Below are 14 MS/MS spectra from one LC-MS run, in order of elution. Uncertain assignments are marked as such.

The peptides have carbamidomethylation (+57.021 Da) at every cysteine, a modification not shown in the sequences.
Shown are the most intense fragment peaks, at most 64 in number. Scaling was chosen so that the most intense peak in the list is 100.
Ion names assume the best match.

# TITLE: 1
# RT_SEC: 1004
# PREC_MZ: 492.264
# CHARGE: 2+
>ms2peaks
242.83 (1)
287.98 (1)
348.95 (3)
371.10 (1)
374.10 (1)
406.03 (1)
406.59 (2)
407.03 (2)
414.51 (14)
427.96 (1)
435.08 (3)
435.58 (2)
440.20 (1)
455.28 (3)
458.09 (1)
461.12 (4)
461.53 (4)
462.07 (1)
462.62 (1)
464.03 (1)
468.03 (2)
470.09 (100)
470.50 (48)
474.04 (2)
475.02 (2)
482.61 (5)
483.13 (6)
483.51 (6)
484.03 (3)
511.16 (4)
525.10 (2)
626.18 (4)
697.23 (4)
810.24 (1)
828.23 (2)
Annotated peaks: -
Matches: not identified

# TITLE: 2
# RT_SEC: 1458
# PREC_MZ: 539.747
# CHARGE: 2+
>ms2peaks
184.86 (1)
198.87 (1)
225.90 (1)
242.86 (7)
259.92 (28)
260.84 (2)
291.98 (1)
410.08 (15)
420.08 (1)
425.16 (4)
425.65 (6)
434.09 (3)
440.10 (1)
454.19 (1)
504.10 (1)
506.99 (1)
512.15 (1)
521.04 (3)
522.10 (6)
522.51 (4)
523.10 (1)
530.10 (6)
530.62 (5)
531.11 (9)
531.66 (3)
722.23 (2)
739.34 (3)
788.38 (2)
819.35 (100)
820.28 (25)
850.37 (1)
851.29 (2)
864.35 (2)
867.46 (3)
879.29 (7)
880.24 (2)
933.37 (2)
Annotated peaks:
y3	425.16
y6	722.23
y7	819.35
y7^2+	410.08
b2	259.92
b2-17	242.86
precursor-18^2+	530.62
y7 iso1	820.28
Matches:
1. MQPPEAYDK, moderate, 65%
2. another sequence or form, very low, 35%

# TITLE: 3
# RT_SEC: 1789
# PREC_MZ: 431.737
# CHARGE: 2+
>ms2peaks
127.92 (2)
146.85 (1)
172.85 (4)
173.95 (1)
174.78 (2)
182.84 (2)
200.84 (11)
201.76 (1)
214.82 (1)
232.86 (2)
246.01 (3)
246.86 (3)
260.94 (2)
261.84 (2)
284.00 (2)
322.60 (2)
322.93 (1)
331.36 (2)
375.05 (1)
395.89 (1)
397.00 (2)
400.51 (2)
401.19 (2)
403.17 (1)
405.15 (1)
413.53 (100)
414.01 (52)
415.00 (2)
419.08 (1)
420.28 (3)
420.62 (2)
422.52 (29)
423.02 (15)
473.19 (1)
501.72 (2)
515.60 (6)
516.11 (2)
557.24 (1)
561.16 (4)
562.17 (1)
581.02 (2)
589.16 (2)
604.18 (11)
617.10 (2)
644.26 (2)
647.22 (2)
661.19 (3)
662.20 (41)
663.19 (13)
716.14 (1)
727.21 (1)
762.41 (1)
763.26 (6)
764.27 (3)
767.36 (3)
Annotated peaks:
y2	246.01
y4	561.16
y5	662.20
y6	763.26
b2	200.84
a2	172.85
precursor-18^2+	422.52
y4 iso1	562.17
y5 iso1	663.19
y6 iso1	764.27
Matches:
1. VTTWEVK, high, 90%
Calculated mass: 861.4596 Da; Matched intensity: 31%; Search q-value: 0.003

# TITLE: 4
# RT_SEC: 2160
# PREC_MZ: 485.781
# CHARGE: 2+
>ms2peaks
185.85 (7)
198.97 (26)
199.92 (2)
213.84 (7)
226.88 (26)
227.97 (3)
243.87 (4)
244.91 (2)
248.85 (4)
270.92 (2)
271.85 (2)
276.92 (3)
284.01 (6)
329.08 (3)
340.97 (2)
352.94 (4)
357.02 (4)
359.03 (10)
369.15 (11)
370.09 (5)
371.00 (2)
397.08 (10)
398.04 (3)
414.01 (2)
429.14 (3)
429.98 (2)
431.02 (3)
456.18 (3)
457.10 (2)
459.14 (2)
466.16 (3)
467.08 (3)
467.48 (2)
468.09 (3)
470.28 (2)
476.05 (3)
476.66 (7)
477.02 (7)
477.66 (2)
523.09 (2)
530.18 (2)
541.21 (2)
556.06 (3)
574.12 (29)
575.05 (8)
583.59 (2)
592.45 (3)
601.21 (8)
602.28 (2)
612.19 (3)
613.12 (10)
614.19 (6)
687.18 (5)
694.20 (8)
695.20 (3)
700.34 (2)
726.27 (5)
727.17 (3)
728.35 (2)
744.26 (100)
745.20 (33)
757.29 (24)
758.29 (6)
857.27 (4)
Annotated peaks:
y3	359.03
y6	574.12
y7	687.18
y8	744.26
y9	857.27
b2	226.88
b3	284.01
b4	397.08
b6	541.21
b7	612.19
y3-18	340.97
y6-18	556.06
y8-18	726.27
b5-18	466.16
a2	198.97
a4	369.15
a5	456.18
b4 iso1	398.04
y6 iso1	575.05
y8 iso1	745.20
Matches:
1. IIGISGAPDK, high, 95%
Calculated mass: 969.5495 Da; Matched intensity: 62%; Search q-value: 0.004

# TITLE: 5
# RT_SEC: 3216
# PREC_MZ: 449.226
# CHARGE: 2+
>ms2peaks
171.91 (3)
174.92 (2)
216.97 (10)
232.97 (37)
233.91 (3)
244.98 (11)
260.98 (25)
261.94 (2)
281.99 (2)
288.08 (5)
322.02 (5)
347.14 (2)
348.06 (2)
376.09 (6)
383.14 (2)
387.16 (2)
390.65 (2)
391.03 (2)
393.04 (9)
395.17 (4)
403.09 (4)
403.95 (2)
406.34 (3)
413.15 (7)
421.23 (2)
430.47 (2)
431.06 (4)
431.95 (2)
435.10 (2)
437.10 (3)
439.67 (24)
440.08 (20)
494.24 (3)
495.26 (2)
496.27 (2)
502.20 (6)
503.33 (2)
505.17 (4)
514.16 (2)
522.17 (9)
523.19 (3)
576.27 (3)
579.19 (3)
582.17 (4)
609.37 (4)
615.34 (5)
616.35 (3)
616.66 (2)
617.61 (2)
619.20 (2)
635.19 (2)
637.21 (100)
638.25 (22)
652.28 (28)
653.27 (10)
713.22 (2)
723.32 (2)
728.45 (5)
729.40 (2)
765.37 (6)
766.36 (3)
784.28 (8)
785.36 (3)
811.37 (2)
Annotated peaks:
y2	322.02
y4	522.17
y5	637.21
y6	784.28
b2	260.98
b5	576.27
a2	232.97
y3 or y6^2+	393.04
precursor-18^2+	440.08
y4 iso1	523.19
y5 iso1	638.25
y6 iso1	785.36
Matches:
1. LFDEAFR, high, 95%
Calculated mass: 896.4392 Da; Matched intensity: 52%; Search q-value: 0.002

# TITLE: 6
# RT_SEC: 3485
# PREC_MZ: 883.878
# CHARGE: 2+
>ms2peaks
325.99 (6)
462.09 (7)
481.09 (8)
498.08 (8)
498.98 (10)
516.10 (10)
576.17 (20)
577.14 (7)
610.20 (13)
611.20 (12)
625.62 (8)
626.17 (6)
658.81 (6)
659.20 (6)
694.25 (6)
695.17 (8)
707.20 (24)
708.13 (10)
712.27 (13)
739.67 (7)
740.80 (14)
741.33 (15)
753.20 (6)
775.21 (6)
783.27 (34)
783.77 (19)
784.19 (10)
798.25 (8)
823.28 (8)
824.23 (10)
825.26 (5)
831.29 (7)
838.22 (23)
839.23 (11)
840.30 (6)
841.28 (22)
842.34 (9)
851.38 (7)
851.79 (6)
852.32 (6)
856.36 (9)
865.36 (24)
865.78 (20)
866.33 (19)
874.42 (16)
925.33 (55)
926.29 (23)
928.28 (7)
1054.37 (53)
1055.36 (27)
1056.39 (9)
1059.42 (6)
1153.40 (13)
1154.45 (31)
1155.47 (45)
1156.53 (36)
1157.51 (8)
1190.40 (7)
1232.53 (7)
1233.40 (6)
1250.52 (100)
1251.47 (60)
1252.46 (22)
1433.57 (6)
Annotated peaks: -
Matches: unidentified

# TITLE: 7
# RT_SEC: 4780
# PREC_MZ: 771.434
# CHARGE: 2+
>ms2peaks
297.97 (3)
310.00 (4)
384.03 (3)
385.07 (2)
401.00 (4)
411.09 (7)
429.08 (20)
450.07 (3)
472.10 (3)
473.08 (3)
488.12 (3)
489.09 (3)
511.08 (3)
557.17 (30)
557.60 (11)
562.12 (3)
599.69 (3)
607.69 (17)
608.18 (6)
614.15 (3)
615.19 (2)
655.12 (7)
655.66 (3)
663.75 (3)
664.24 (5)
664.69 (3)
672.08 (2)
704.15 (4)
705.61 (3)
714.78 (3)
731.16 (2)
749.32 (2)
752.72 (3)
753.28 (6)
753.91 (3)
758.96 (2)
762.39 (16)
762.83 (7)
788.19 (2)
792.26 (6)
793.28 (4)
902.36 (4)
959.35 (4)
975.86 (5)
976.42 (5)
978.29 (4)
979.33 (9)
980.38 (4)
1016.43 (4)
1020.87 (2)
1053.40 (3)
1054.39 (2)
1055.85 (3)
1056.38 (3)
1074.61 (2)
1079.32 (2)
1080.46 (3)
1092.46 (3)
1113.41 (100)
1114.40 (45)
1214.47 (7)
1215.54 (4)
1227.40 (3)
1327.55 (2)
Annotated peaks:
y4	450.07
y8	902.36
y9	959.35
y10	1016.43
y11	1113.41
y11^2+	557.17
y12	1214.47
y12^2+	607.69
y13	1327.55
y13^2+	664.24
y14^2+	714.78
b4	429.08
b10	979.33
b11	1092.46
b3-18	310.00
b4-18	411.09
precursor-18^2+	762.39
b10 iso1	980.38
y11 iso1	1114.40
y12 iso1	1215.54
Matches:
1. ITLTPGGPELIATMK, low, 50%
2. ITLTPGGPELLATMK, low, 50%

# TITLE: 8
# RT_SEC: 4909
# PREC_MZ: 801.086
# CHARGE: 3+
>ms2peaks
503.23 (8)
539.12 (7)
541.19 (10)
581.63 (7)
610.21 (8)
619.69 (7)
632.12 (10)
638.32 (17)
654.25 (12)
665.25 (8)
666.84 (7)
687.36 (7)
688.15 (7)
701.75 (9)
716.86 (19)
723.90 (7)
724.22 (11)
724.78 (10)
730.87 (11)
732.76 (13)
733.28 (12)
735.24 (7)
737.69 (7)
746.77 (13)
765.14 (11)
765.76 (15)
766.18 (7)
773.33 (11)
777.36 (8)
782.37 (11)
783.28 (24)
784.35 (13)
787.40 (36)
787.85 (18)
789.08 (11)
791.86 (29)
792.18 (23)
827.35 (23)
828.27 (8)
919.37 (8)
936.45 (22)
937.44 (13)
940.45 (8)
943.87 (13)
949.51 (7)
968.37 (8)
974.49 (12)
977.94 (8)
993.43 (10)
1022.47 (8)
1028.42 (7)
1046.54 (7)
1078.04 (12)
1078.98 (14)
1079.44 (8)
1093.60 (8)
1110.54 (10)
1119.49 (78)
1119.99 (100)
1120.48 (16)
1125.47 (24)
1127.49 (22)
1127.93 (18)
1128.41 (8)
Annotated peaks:
y5	503.23
y17^2+	993.43
y20^3+	782.37
b7	777.36
b20-18^2+ or b20-17^2+	1119.49
Matches:
1. GWDGLTFEKEHIIESRGVVTK, moderate, 65%
2. another sequence or form, very low, 35%

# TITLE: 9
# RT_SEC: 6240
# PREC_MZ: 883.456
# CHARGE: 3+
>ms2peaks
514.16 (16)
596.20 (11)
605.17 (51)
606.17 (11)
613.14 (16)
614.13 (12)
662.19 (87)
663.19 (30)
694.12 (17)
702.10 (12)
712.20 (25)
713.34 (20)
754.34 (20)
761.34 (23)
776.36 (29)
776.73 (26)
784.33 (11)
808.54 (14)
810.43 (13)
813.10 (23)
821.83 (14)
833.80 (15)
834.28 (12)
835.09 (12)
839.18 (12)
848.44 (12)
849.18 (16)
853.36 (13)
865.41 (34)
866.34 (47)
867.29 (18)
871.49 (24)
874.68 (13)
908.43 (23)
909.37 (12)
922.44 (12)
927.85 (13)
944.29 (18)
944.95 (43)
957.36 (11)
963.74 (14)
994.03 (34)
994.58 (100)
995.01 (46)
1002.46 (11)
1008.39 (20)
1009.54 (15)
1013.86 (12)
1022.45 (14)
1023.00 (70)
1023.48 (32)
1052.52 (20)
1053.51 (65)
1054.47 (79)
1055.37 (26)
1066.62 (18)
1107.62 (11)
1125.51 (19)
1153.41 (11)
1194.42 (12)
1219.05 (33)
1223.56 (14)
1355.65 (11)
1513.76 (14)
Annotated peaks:
y6	605.17
y7	662.19
y8	761.34
y9	908.43
y23^2+	1219.05
b8	853.36
b15^2+	821.83
b17^2+	944.95
b18^2+	994.03
b19^2+	1023.00
b23^2+	1223.56
a10	1066.62
y6 iso1	606.17
y7 iso1	663.19
y9 iso1	909.37
Matches:
1. VIPSIDLDIKDGEFVVFVGPSGCGK, moderate, 80%
2. another sequence or form, very low, 20%

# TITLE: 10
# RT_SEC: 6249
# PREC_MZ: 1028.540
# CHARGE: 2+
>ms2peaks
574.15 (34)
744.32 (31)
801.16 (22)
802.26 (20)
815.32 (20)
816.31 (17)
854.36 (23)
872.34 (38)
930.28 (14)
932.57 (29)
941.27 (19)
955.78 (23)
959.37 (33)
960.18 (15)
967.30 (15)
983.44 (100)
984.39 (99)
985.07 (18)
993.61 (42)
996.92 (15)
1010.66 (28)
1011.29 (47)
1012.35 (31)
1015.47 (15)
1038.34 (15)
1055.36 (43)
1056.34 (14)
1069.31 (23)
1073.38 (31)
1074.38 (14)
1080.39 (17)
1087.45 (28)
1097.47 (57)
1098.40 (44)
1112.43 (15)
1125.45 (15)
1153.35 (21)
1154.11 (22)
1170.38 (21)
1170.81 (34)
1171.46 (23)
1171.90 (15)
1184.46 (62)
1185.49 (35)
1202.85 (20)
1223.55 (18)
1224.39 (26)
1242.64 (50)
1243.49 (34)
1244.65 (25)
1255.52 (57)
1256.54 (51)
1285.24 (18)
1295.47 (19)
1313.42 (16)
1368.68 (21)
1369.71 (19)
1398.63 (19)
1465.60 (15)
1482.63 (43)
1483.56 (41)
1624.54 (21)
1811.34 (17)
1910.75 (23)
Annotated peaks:
y6	574.15
y8	744.32
y9	815.32
y11	983.44
y12	1097.47
y13	1184.46
y14	1255.52
y15	1368.68
b8	801.16
b9	872.34
b10	959.37
b11	1073.38
b12	1170.38
b16	1482.63
y12-17	1080.39
b9-18	854.36
b10-18	941.27
b11-18	1055.36
b12-17	1153.35
b13-18	1223.55
b13-17	1224.39
b14-17	1295.47
b16-17	1465.60
b10 iso1	960.18
b11 iso1	1074.38
y12 iso1	1098.40
y13 iso1	1185.49
y14 iso1	1256.54
y15 iso1	1369.71
b16 iso1	1483.56
Matches:
1. ADVLASMLASNPAAGIAADAVK, low, 45%
2. ADVLASMLASNPAAGIDAAAVK, very low, 30%
3. ADVLASMLASNPAAGIEAAGVK, very low, 25%

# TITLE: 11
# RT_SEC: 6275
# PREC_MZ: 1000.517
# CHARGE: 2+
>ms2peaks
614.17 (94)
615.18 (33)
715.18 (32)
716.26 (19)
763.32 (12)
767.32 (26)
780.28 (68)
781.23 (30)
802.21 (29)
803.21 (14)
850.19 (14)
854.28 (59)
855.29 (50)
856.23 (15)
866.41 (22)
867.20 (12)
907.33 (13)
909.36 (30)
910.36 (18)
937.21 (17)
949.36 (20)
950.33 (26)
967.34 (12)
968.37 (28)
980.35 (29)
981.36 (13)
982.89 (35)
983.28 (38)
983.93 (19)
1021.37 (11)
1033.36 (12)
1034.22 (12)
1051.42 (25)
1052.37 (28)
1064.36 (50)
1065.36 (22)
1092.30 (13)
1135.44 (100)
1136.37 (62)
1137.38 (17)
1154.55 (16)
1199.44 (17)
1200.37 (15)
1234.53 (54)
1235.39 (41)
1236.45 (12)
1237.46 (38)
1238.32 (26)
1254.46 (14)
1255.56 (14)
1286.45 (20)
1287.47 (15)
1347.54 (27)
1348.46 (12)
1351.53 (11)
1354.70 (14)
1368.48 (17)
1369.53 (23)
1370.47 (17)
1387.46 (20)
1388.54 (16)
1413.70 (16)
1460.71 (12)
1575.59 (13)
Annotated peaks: -
Matches: unassigned

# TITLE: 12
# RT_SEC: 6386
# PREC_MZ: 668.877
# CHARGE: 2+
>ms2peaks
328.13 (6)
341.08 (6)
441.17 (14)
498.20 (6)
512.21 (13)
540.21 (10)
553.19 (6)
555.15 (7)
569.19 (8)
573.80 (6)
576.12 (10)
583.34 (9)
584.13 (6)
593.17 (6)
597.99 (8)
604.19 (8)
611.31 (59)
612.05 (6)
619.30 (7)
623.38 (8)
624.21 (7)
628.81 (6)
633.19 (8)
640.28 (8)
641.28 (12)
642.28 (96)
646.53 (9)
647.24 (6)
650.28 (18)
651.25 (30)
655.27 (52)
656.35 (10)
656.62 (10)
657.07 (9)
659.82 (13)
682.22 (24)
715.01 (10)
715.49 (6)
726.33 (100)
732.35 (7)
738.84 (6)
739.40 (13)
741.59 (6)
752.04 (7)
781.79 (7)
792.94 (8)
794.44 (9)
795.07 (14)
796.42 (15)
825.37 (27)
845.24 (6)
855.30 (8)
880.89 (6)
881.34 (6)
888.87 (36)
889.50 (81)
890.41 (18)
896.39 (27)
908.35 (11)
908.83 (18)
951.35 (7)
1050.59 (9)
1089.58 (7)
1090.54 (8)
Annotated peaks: -
Matches: not identified

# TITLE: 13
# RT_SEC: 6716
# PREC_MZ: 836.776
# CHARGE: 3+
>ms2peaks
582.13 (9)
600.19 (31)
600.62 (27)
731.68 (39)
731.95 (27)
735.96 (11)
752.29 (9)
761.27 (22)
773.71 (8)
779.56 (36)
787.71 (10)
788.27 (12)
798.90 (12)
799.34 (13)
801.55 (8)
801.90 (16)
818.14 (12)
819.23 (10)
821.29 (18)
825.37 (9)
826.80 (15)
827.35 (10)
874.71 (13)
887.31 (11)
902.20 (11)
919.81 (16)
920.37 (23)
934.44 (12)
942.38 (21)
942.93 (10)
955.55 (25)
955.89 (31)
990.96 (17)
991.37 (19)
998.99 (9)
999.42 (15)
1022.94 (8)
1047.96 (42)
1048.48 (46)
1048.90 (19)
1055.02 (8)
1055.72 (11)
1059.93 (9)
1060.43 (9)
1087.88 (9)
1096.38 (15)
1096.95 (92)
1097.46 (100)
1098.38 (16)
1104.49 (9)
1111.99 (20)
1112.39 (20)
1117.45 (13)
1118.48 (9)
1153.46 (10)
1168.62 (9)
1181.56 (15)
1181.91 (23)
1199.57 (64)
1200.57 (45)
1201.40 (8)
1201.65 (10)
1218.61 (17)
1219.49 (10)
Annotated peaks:
y7	821.29
y8	934.44
y17^2+	998.99
y18^2+	1048.48
y19^2+	1097.46
b16^2+	902.20
b18^2+	1022.94
b21^2+	1181.91
Matches:
1. SDIPVIFLTSKDEEIDELFGLK, high, 95%
Calculated mass: 2507.3047 Da; Matched intensity: 18%; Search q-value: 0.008

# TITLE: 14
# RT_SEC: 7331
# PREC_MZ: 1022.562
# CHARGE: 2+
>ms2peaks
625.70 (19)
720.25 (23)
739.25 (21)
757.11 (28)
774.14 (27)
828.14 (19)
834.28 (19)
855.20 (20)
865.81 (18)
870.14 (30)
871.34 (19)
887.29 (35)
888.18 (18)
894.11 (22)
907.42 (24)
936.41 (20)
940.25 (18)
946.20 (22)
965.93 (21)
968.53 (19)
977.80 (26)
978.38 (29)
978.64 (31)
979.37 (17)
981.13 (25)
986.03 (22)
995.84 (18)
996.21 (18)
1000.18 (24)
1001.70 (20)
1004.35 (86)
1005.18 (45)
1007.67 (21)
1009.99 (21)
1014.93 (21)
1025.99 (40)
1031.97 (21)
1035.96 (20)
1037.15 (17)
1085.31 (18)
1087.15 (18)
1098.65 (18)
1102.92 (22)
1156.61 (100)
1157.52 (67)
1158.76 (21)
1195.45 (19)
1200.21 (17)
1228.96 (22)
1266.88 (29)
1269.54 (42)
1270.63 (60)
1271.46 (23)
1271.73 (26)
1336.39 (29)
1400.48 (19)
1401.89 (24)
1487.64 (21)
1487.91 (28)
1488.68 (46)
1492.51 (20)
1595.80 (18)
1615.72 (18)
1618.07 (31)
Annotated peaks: -
Matches: unassigned

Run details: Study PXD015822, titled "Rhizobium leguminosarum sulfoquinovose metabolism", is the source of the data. The origin of the sample is Rhizobium cf. leguminosarum. Conditions of this sample: material: whole cell lysate; treatment: sulfoquinovose. The proteins underwent trypsin digestion. Spectra were recorded on LTQ Orbitrap Elite using CID fragmentation. Fragment m/z values are accurate only to about 0.5.